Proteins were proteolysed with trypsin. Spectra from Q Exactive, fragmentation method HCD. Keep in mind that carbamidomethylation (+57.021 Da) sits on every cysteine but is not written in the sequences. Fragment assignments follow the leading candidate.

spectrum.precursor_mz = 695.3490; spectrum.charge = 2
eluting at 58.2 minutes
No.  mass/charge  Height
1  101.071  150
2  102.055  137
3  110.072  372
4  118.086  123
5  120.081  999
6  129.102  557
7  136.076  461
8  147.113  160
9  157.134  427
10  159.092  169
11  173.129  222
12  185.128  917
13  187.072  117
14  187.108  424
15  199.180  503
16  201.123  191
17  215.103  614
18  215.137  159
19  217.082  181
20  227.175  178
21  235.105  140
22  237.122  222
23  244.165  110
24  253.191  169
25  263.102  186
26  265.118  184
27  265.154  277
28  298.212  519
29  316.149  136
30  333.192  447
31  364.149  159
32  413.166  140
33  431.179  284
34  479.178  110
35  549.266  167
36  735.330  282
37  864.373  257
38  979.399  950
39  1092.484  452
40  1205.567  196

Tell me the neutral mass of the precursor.
Neutral mass = 2 × (m/z − 1.00728) = 1388.683 Da.

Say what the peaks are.
979.399 y8, 185.128 b2, 129.102 y1-H2O, 298.212 b3, 1092.484 y9, 333.192 y2, 157.134 a2, 735.330 y6, 864.373 y7, 1205.567 y10, 159.092 Imm-W, 549.266 y4, 147.113 y1, 102.055 Imm-E

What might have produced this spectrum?
LALIDEGETDWK
Est. probability: 0.99

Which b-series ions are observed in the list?
b2 and b3.

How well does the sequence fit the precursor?
With a calculated m/z of 695.3485, the error comes to +0.8 ppm.

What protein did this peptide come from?
Inorganic pyrophosphatase 2, mitochondrial (PPA2, Q9H2U2), residues 192 to 203.

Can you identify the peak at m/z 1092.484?
The identity of the m/z 1092.484 peak is y9: the last 9 residues (IDEGETDWK), charge 1+.